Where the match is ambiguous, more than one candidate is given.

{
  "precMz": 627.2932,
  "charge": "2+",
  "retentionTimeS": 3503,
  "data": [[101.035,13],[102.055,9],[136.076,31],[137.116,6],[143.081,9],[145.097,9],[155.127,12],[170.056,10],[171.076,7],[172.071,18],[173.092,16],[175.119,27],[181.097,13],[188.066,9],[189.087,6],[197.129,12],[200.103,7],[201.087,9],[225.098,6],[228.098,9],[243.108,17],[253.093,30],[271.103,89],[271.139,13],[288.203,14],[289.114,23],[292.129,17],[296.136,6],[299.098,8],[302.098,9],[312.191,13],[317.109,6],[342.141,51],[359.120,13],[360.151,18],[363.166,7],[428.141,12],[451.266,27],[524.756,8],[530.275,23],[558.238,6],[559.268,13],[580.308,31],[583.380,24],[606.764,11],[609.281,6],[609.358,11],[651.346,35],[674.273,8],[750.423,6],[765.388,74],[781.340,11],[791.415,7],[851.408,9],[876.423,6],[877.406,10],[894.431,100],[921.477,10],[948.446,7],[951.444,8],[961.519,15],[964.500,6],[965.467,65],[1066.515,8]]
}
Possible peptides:
1. (carb)-GSTAENAEYLR, 99%
Modified residues: carbamylation on the N-terminus
Precursor error: +2.8 ppm
Matched intensity: 64%
Backbone bonds with an ion: 10 of 10
Protein match: Epidermal growth factor receptor (EGFR, P00533)
Organism: Homo sapiens
Ions assigned: 101.035 (b1) | 102.055 (immonium E) | 136.076 (immonium Y) | 145.097 (int. TA-CO) | 170.056 (b2-H2O) | 171.076 (int. ST-H2O) | 173.092 (int. TA) | 175.119 (y1) | 188.066 (b2) | 189.087 (int. ST) | 201.087 (int. AE) | 271.103 (b3-H2O) | 288.203 (y2) | 289.114 (b3) | 342.141 (b4-H2O) | 360.151 (b4) | 451.266 (y3) | 524.756 (y9-H2O²⁺) | 580.308 (y4) | 651.346 (y5) | 674.273 (b7) | 765.388 (y6) | 876.423 (y7-H2O) | 877.406 (y7-NH3) | 894.431 (y7) | 948.446 (y8-NH3) | 965.467 (y8) | 1066.515 (y9)

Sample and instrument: Organism: Homo sapiens. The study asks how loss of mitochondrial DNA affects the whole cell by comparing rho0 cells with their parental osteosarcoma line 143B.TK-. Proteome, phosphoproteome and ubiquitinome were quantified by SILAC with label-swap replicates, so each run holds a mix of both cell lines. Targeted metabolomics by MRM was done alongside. Proteins were subjected to digestion with trypsin. Fragmented by HCD.